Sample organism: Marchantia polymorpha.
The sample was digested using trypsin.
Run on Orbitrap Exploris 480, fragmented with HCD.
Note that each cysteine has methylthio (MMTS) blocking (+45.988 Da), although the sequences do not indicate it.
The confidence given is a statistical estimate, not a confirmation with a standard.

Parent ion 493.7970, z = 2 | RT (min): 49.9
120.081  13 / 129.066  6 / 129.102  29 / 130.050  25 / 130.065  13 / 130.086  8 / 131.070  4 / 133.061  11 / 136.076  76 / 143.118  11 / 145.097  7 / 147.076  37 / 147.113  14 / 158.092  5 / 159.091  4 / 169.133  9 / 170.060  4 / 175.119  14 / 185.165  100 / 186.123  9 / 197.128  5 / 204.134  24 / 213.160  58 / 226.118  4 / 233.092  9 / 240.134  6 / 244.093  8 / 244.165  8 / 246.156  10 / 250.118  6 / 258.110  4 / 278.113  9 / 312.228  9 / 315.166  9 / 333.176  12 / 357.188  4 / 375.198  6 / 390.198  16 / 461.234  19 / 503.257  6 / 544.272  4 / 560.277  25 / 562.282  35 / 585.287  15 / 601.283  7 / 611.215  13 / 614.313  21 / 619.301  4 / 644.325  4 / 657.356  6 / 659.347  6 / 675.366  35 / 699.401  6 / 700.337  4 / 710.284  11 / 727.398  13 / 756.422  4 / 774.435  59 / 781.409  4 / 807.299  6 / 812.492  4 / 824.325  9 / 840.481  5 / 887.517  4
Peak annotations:
147.113 y1
204.134 y2
333.176 y3
390.198 y4
461.234 y5
562.282 y6
675.366 y7
774.435 y8
887.517 y9
213.160 b2
312.228 b3
840.481 b9
129.102 y1-H2O
130.086 y1-NH3
186.123 y2-H2O
315.166 y3-H2O
544.272 y6-H2O
657.356 y7-H2O
756.422 y8-H2O
185.165 a2
812.492 a9
129.066 internal AG
244.093 internal GEG
258.110 internal AGE
First choice: VIVLTAGEGK [confident]
Monoisotopic mass: 985.5808 Da
Error: -1.4 ppm
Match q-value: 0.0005